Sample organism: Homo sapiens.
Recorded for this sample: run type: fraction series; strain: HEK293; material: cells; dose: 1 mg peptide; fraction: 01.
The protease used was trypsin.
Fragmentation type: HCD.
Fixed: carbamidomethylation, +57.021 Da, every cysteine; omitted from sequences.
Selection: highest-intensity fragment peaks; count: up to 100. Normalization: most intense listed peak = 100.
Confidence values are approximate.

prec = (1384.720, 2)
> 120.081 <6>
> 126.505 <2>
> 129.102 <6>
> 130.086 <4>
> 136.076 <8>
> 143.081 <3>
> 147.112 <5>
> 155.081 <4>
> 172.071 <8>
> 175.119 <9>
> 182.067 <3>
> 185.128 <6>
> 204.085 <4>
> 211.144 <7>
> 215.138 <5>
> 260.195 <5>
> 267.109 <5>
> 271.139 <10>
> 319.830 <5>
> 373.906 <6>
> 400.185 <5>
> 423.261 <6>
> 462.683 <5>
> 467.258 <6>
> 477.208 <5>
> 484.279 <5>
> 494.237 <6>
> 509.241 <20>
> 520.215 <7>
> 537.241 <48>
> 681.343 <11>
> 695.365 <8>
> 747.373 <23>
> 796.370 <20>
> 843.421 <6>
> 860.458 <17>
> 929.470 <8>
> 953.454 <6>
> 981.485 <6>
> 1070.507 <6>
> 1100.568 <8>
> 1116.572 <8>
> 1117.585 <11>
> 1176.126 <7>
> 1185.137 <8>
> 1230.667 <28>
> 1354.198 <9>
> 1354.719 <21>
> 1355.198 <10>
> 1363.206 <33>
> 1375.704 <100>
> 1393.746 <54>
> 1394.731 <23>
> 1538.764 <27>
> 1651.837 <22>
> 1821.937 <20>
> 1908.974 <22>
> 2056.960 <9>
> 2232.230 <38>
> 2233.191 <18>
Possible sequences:
1) [+43.0058]-QVEHPLLSGLLYPGLQALDEEYLK [confident, 99%]
Modified residues: carbamylation on the N-terminus | Elemental formula: C127H198N30O39 | Share of listed intensity explained: 73% | Cleavages seen: 15 of 23 | Source protein: Tyrosine--tRNA ligase, cytoplasmic (YARS1, P54577) | Residues: 155-178 | Taxon: Homo sapiens
Marked peaks: y1-H2O at 129.102 | y1-NH3 at 130.086 | immonium Y at 136.076 | y1 at 147.112 | int. PG at 155.081 | b1 at 172.071 | int. AL at 185.128 | int. PL at 211.144 | y2 at 260.195 | int. EH at 267.109 | b2 at 271.139 | b3 at 400.185 | y3 at 423.261 | int. PGLQA at 467.258 | a4 at 509.241 | b4-NH3 at 520.215 | b4 at 537.241 | y5 at 681.343 | b6 at 747.373 | y6 at 796.370 | b7-NH3 at 843.421 | b7 at 860.458 | b8-H2O at 929.470 | b10-NH3 at 1100.568 | b10 at 1117.585 | y21-H2O++ at 1176.126 | y21++ at 1185.137 | b11 at 1230.667 | y12 at 1375.704 | b12 at 1393.746 | y13 at 1538.764 | y14 at 1651.837 | y16 at 1821.937 | y17 at 1908.974 | y20 at 2232.230